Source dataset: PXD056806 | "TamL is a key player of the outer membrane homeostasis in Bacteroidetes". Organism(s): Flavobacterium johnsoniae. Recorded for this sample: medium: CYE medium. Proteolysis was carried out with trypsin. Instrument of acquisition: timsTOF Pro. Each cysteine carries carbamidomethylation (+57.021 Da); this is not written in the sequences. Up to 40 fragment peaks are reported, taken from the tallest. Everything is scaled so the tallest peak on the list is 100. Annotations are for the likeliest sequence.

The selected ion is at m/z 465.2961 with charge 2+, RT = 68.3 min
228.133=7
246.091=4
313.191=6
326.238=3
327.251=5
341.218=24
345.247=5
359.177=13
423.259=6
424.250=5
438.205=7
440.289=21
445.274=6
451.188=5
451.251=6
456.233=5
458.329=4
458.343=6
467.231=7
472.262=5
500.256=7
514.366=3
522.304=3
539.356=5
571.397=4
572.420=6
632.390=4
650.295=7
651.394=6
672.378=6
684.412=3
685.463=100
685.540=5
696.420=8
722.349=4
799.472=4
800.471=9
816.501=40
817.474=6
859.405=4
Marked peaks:
y(6): 685.46
y(7): 816.50
internal NLL: 341.22
internal NLLV: 440.29
b(3): 359.18
internal NL: 228.13
y(3): 345.25
b(4): 472.26
y(7)-17: 799.47
y(4): 458.33
internal MN: 246.09
b(6): 684.41
Candidate peptides:
#1 LMNLLVVK (very strong)
Modified residues: none | Elemental formula: C43H80N10O10S | Error: -0.3 ppm | Matched intensity: 60% | Species: Flavobacterium johnsoniae | Order not shown by the fragments: V7-K8